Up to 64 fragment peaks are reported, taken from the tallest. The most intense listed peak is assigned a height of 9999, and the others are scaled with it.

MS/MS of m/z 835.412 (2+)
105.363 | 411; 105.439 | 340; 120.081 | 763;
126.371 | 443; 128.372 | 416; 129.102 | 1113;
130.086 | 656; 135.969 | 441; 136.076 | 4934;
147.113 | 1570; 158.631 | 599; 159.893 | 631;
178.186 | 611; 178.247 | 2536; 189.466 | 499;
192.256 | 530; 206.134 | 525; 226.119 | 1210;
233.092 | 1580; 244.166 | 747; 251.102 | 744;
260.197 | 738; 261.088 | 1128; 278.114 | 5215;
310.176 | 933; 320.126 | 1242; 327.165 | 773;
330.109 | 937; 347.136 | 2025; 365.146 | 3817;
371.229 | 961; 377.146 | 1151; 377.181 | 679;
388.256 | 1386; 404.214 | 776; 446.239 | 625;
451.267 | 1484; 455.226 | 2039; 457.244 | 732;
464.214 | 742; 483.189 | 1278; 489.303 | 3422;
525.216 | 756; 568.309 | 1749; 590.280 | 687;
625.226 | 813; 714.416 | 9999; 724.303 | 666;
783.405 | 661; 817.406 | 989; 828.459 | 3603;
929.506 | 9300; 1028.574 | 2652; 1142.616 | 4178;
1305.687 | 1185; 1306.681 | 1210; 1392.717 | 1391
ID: YNSYNVTNPQTQIK (0.99)
PTMs: none | Chemical formula: C73H112N20O25 | Cleavages seen: 11 of 13 | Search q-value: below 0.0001 | Residues whose order the peaks leave open: Y1-N2, P9-Q10
Fragment annotation:
y6: 714.416
y8: 929.506
b2: 278.114
Imm-Y: 136.076
y10: 1142.616
b3: 365.146
y7: 828.459
y4: 489.303
y9: 1028.574
int. PQTQ: 455.226
b3-H2O: 347.136
int. PQTQI: 568.309
int. SY-H2O: 233.092
y1: 147.113
y12: 1392.717
y3: 388.256
int. PQ: 226.119
y11 isotope: 1306.681
y11: 1305.687
b2-NH3: 261.088
y1-H2O: 129.102
y3-NH3: 371.229
b5-NH3: 625.226
int. PQT: 327.165
int. SY: 251.102
int. SYNV: 464.214
y2: 260.197
int. YNV: 377.181
y1-NH3: 130.086

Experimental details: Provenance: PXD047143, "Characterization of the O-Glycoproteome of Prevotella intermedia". Organism: Prevotella intermedia ATCC 25611 = DSM 20706. Experimental condition: strain: ATCC 25611. Digested with trypsin. Instrument: Orbitrap Fusion Lumos.